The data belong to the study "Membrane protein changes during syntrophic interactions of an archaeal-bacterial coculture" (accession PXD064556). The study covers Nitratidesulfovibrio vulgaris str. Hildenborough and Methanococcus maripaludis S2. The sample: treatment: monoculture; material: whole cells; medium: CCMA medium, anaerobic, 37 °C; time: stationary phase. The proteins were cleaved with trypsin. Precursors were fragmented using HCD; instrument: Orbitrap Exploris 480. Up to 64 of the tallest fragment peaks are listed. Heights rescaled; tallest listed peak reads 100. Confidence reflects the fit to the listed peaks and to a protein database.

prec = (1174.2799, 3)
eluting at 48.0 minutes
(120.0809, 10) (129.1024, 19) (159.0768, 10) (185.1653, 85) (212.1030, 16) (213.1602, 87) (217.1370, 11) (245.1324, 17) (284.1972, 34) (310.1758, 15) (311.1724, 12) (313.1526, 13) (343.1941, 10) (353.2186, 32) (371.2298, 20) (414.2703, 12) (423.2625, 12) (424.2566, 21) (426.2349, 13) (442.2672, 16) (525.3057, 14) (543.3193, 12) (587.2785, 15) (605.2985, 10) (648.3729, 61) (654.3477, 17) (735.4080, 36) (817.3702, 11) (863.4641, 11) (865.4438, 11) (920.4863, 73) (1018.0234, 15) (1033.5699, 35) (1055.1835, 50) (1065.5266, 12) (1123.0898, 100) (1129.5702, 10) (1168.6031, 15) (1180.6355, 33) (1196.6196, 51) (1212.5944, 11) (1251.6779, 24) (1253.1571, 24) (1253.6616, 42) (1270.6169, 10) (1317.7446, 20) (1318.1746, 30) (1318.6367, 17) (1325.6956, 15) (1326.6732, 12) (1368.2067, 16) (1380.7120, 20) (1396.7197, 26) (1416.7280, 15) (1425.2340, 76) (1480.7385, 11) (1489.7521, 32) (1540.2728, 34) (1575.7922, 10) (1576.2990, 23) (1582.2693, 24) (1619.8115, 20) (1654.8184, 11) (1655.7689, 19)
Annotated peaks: 120.0809 immonium F, 129.1024 y1-H2O+, 159.0768 AS internal, 185.1653 a2+, 213.1602 b2+, 284.1972 b3+, 310.1758 y2+, 313.1526 QSP internal, 353.2186 b4-H2O+, 371.2298 b4+, 414.2703 a5+, 423.2625 y3+, 424.2566 b5-H2O+, 426.2349 SPQL internal, 442.2672 b5+, 525.3057 b6-H2O+, 543.3193 b6+, 648.3729 y5+, 654.3477 b7-H2O+, 735.4080 y6+, 863.4641 y7+, 920.4863 y8+, 1018.0234 y17++, 1033.5699 y9+, 1123.0898 y19++, 1129.5702 b12+, 1168.6031 prec-NH3+++, 1180.6355 y10+, 1196.6196 y20++, 1251.6779 y11+, 1253.1571 y21++, 1253.6616 y21++ iso1, 1368.2067 y23++, 1380.7120 y12+, 1396.7197 y24++, 1416.7280 y25-NH3++, 1425.2340 y25++, 1480.7385 y26-H2O++, 1489.7521 y26++, 1540.2728 y27++, 1575.7922 y28++, 1576.2990 y28++ iso1, 1654.8184 y30++
Peptide candidates:
1) LVASATEGGTELFPISYFEKEAFLGQSPQLYK - high, 90%
Molecular formula: C164H246N36O50; Calculated mass: 3519.7814 Da; Precursor error: +10.4 ppm; Share of listed intensity explained: 78%; Bond coverage: 22 of 31; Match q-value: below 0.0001; Protein: Aspartate--tRNA(Asp/Asn) ligase (aspS, Q6LWU0); Position in protein: 170-201; Protein's organism: Methanococcus maripaludis; Order not shown by the fragments: L1-V2, T10-E11, P14-I15, S16-K20, P28-Q29, Y31-K32